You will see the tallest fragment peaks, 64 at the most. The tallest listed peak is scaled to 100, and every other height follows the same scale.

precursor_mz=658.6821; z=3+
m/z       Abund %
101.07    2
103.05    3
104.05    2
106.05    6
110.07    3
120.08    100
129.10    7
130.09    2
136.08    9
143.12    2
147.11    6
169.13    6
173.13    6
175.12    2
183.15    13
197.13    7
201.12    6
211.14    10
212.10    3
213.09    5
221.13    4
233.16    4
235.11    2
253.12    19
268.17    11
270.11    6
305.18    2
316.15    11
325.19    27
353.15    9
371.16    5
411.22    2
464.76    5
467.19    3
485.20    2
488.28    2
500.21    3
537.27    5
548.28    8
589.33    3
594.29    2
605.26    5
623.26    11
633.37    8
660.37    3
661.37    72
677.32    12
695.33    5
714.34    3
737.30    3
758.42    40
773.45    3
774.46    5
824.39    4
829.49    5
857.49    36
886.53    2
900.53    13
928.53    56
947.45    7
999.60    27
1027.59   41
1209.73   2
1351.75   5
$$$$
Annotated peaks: 106.05: y1 +S, 253.12: y2 +F, 623.26: y6, 737.30: y7 +N, 947.45: y9 +PI, 548.28: b4, 661.37: b5 +L, 758.42: b6 +P, 857.49: b7 +V, 928.53: b8 +A, 464.76: b8++, 1027.59: b9 +V, 1351.75: b12 +PIN, 235.11: y2-H2O, 605.26: y6-H2O, 633.37: a5, 829.49: a7, 900.53: a8, 999.60: a9, 169.13: internal PV-CO, 183.15: internal LP-CO, 197.13: internal PV, 211.14: internal LP, 212.10: internal NP, 213.09: internal PD, 268.17: internal PVA, 270.11: internal PDG, 325.19: internal PIN, 371.16: internal PDGT, 537.27: internal PINPD, 594.29: internal PINPDG, 120.08: imm F, 136.08: imm Y
Potential peptides:
  RDIYLPVAVPINPDGTFS [confident]
PTMs: none
Monoisotopic mass: 1973.0258 Da
Precursor mass error: -0.7 ppm
Matched intensity: 82%
Cleavages seen: 10 of 17
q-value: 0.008

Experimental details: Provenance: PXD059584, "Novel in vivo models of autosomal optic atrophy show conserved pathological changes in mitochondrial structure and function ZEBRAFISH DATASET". The biological material was derived from Danio rerio. Conditions of this sample: material: larval heads. The enzyme used for digestion was trypsin. These spectra were measured on Q Exactive. The peak lists were processed by MaxQuant, which moves fragments of known charge to their 1+ m/z.